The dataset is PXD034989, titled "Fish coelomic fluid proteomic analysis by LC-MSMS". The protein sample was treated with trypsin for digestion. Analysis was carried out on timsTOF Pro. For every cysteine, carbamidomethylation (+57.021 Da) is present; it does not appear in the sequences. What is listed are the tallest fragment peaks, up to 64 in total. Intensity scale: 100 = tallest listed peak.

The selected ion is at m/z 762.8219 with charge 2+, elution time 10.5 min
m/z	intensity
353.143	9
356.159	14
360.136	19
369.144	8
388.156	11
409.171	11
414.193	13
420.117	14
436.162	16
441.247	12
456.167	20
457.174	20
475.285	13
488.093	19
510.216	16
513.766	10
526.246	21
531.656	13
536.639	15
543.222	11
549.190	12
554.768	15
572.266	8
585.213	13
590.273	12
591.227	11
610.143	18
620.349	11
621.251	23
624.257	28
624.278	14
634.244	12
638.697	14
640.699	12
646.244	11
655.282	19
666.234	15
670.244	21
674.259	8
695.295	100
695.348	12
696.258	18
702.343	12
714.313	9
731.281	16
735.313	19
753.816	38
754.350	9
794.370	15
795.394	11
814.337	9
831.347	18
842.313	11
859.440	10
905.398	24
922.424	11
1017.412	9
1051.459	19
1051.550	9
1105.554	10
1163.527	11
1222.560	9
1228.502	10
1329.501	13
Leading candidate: GGTEEEQVANTM(ox)DK
Confidence in the match: 99%
Modifications: oxidation on M12
Intensity explained: 37%
Backbone bonds with an ion: 8 of 13
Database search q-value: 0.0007
Protein: Transaldolase (taldo1, A0A8C9ZCV5)
Neutral mass: 1523.629 Da
Annotation:
internal TEE 360.136
y3 409.171
b5-18 456.167
y4 510.216
y9^2 526.246
b6-18 585.213
y5 624.257
y11^2 655.282
y6 695.295
b7 731.281
parent-18^2 753.816
y7 794.370
y8-17 905.398
y8 922.424
y9 1051.459